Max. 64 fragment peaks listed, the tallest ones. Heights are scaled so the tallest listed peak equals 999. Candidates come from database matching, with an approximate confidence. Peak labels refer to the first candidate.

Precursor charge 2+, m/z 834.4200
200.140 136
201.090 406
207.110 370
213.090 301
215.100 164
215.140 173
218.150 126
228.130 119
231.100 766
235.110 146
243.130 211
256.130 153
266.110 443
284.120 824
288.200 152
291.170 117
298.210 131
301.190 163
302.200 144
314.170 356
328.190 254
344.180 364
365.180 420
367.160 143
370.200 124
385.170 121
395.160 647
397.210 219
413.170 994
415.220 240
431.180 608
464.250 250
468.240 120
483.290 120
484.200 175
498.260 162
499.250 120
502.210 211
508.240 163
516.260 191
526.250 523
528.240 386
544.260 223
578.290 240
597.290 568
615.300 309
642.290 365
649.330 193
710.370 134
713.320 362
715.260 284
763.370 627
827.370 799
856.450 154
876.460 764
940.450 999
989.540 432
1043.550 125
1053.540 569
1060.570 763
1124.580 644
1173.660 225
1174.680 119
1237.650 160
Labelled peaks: 218.15 = y2 +AK, 365.18 = y3 +M[Oxidation], 528.24 = y4 +Y, 642.29 = y5 +N, 713.32 = y6 +A, 827.37 = y7 +N, 940.45 = y8 +L, 1053.54 = y9 +I, 1124.58 = y10 +A, 1237.65 = y11 +I, 201.09 = b2 +EA, 431.18 = b4 +TE, 544.26 = b5 +I, 615.30 = b6 +A, 200.14 = y2-H2O, 464.25 = y4-CH4SO, 578.29 = y5-CH4SO, 649.33 = y6-CH4SO, 763.37 = y7-CH4SO, 876.46 = y8-CH4SO, 989.54 = y9-CH4SO, 1060.57 = y10-CH4SO, 1173.66 = y11-CH4SO, 284.12 = b3-H2O, 413.17 = b4-H2O, 526.25 = b5-H2O, 597.29 = b6-H2O, 710.37 = b7-H2O, 298.21 = int. IAI, 314.17 = int. EIA, 344.18 = int. TEI, 415.22 = int. ATEI
Call: EATEIAILNANYM[Oxidation]AK (confidence 0.99)
Formula: C72H118N18O25S
Monoisotopic mass: 1666.8236 Da
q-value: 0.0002
Observed mass: 1666.825 Da
Order taken from the database: E1-A2, T3-E4, A14-K15

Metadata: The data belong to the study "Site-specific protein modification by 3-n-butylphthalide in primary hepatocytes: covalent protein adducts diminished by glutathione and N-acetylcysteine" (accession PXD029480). Taxon: Rattus norvegicus. Primary rat hepatocyte proteins digested and analysed by LC-MS/MS on a Q Exactive HF-X to identify 3-OH-NBP-modified Cys, Lys and Ser sites. Peptides were generated by digestion with trypsin. What were the spectra measured on? Q Exactive HF-X.